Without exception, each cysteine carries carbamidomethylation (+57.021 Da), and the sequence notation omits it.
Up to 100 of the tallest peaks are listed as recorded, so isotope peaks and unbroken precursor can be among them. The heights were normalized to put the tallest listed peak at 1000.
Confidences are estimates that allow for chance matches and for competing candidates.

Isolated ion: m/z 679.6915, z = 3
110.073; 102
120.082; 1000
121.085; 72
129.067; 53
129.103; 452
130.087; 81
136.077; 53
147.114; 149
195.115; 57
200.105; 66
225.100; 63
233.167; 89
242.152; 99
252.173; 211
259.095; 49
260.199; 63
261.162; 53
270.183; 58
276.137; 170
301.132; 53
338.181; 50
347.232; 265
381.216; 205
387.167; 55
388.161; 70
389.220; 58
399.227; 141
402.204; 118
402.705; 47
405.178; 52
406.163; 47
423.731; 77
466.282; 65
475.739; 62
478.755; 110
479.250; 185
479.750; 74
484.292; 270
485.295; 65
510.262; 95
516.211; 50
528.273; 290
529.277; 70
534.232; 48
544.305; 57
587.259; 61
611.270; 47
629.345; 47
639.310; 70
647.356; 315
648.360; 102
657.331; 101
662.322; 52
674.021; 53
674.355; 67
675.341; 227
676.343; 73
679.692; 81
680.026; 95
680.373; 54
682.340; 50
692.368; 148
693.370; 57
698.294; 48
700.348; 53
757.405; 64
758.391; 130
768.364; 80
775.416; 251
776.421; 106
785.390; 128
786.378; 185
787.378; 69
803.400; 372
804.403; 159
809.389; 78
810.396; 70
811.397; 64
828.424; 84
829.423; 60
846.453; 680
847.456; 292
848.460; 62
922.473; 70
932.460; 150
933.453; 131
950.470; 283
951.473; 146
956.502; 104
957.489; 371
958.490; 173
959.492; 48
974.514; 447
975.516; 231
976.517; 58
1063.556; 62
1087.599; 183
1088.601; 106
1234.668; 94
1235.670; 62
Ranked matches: {"(+42.01)-IKDEFQFLQAQYHSLK": "secure"}
Mods: acetylation on the N-terminus; Formula: C95H141N23O27; Calculated mass: 2036.0367 Da; Error: +7.8 ppm; Intensity explained: 85%; Backbone bonds with an ion: 13 of 15; Protein match: Transducin-like enhancer protein 3 (TLE3, Q04726); Taxon: Homo sapiens
Ions assigned: 147.114 y1, 260.199 y2, 347.232 y3, 484.292 y4, 647.356 y5, 775.416 y6, 846.453 y7, 423.731 y7^2, 974.514 y8, 1087.599 y9, 544.305 y9^2, 1234.668 y10, 399.227 b3, 528.273 b4, 675.341 b5, 803.400 b6, 402.204 b6^2, 950.470 b7, 475.739 b7^2, 1063.556 b8, 129.103 y1-H2O, 130.087 y1-NH3, 466.282 y4-H2O, 629.345 y5-H2O, 757.405 y6-H2O, 758.391 y6-NH3, 956.502 y8-H2O, 957.489 y8-NH3, 478.755 y8-H2O^2, 479.250 y8-NH3^2, 381.216 b3-H2O, 510.262 b4-H2O, 657.331 b5-H2O, 785.390 b6-H2O, 786.378 b6-NH3, 932.460 b7-H2O, 922.473 a7, 679.692 prec^3, 200.105 internal-QA, 225.100 internal-HS, 233.167 internal-FL-CO, 242.152 internal-LQ, 261.162 internal-FL, 276.137 internal-FQ, 301.132 internal-YH, 387.167 internal-EFQ-H2O, 389.220 internal-QFL, 405.178 internal-EFQ, 110.073 imm H, 120.082 imm F, 136.077 imm Y, 121.085 imm F isotope, 402.705 b6^2 isotope, 479.750 y8-NH3^2 isotope, 485.295 y4 isotope, 529.277 b4 isotope, 648.360 y5 isotope, 676.343 b5 isotope, 680.026 prec^3 isotope, 776.421 y6 isotope, 787.378 b6-NH3 isotope, 804.403 b6 isotope, 847.456 y7 isotope, 848.460 y7 2nd isotope, 951.473 b7 isotope, 958.490 y8-NH3 isotope, 959.492 y8-NH3 2nd isotope, 975.516 y8 isotope, 976.517 y8 2nd isotope, 1088.601 y9 isotope, 1235.670 y10 isotope

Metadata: The sample derives from Homo sapiens. Enzyme: trypsin. Tandem mass spectra were obtained by HCD.